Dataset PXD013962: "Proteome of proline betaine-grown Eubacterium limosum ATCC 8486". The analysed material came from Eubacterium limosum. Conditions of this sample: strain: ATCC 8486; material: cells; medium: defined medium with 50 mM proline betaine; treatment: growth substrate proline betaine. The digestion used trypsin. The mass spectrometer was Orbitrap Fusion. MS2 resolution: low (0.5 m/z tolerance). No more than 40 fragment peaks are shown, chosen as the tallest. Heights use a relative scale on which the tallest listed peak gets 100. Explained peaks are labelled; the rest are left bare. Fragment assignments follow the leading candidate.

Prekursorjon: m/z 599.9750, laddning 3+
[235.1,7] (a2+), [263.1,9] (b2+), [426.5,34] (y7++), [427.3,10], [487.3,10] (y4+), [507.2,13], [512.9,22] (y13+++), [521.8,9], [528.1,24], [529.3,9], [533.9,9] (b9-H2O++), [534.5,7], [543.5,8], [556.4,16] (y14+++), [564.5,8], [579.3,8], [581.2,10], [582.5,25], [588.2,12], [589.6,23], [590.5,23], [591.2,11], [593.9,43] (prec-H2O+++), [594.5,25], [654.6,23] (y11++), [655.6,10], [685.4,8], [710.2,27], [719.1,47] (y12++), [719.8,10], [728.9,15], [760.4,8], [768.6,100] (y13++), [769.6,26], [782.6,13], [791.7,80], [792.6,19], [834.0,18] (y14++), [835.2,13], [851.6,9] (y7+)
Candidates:
1) MMVEEAKKHNLTPNR	secure, 99%
Modifications: none
Formula: C75H128N24O23S2
Calculated mass: 1796.9026 Da
Mass error: +0.3 ppm
Matched intensity: 43%
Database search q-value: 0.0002
Protein match: Methylcorrinoid:tetrahydrofolate methyltransferase (mtqA, P0DX08)
Protein's organism: Eubacterium limosum
Residues the ladder does not order: E5-K8, H9-L11, T12-R15